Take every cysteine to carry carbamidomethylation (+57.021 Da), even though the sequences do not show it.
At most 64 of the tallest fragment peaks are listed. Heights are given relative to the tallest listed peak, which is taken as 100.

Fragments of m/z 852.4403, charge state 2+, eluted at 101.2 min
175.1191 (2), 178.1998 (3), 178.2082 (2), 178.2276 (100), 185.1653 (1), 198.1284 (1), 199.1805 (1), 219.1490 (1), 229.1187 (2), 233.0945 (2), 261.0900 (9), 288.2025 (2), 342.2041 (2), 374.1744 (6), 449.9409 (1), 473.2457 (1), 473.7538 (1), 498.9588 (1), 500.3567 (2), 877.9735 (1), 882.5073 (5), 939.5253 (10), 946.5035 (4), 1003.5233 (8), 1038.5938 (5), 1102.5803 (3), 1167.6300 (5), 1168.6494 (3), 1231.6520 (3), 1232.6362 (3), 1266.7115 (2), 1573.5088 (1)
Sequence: MELVEVGPSM[Oxidation]DLVIR 99%
Modified residues: oxidation on M10 | Calculated monoisotopic mass: 1702.8634 Da | Explained intensity: 35% | Observed mass: 1702.866 Da | Order not fixed by the main ion series: M1-E2, P8-D11, L12-V13
Interpreted peaks:
y9-64: 939.5253
b2: 261.0900
y9: 1003.5233
b3: 374.1744
y11-64: 1167.6300
y8-64: 882.5073
y10-64: 1038.5938
y8: 946.5035
y10: 1102.5803
y4: 500.3567
y12-64: 1266.7115
a2: 233.0945
y2: 288.2025
y1: 175.1191
internal ELV: 342.2041
b4: 473.2457
y8^2: 473.7538

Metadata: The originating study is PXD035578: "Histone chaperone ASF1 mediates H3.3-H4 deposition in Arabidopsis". The analysed material came from Arabidopsis thaliana. Experimental condition: strain: Col-0; method: IP-MS, 140 min gradient, Orbitrap. The digesting enzyme was trypsin. Fragmentation method: HCD.